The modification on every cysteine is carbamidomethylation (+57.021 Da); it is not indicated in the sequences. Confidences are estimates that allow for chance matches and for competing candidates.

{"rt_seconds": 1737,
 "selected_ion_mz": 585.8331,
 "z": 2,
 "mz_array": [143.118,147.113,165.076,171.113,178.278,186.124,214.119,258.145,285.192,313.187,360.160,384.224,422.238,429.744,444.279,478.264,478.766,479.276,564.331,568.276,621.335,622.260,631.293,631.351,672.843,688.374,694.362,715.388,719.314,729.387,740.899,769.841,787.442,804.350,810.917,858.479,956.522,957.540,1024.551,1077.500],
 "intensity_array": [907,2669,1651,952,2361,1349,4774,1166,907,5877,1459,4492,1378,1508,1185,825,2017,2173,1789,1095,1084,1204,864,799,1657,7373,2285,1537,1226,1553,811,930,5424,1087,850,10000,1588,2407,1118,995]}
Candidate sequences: {"[Carbamyl]-GLVAVGERAQK": 0.90}
Calculated mass: 1169.6517 Da
Mass error: -0.0 ppm
Matched intensity: 63%
Stretches of unproven order: G1-L2, E7-Q10
Explained peaks:
int VA-CO 143.12
y1+ 147.11
int VA 171.11
a2+ 186.12
b2+ 214.12
y2-NH3+ 258.15
a3+ 285.19
b3+ 313.19
b4+ 384.22
y8++ 429.74
y9++ 479.28
y5+ 631.35
y6+ 688.37
y7+ 787.44
y8+ 858.48
y9+ 957.54
b10+ 1024.55

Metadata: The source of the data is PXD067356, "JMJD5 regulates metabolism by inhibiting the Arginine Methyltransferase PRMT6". Organisms in this study: Homo sapiens and Mus musculus. Experimental condition: genotype: JMJD5 catalytically dead mutant. Enzyme: trypsin. Note that the data were acquired on Orbitrap Fusion Lumos with HCD fragmentation.